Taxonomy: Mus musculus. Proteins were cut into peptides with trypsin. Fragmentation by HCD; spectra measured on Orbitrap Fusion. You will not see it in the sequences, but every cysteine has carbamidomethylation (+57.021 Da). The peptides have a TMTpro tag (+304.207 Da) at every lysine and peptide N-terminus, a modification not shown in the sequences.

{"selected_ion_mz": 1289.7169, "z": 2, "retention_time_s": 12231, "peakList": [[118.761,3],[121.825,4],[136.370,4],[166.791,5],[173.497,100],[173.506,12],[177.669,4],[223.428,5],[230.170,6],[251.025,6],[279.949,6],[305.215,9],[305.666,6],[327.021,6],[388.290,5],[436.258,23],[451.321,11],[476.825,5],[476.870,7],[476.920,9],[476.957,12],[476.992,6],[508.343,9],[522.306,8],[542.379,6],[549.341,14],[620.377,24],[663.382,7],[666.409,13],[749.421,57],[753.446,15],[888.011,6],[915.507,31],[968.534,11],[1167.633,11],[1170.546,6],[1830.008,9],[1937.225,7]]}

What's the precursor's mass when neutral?
The value is 2577.419 Da, the product of (m/z − 1.00728) and 2.

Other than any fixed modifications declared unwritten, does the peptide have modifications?
No modifications to list.

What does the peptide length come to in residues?
It contains 19 residues.

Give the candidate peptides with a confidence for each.
MLAEPPQNLIAQSQSGTGK (prob. 99%)

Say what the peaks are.
- 451.32: y(1)
- 508.34: y(2)
- 666.41: y(4)
- 753.45: y(5)
- 968.53: y(7)
- 1167.63: y(9)
- 1830.01: y(15)
- 915.51: y(15)++
- 436.26: b(1)
- 549.34: b(2)
- 620.38: b(3)
- 749.42: b(4)
- 663.38: int PPQNLI
- 305.22: tag ion

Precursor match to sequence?
Calculated m/z: 1289.7114; error: +4.3 ppm.

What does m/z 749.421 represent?
m/z 749.421 corresponds to b(4), i.e. the first 4 residues (MLAE), charge 1+.

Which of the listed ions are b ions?
b1, b2, b3 and b4.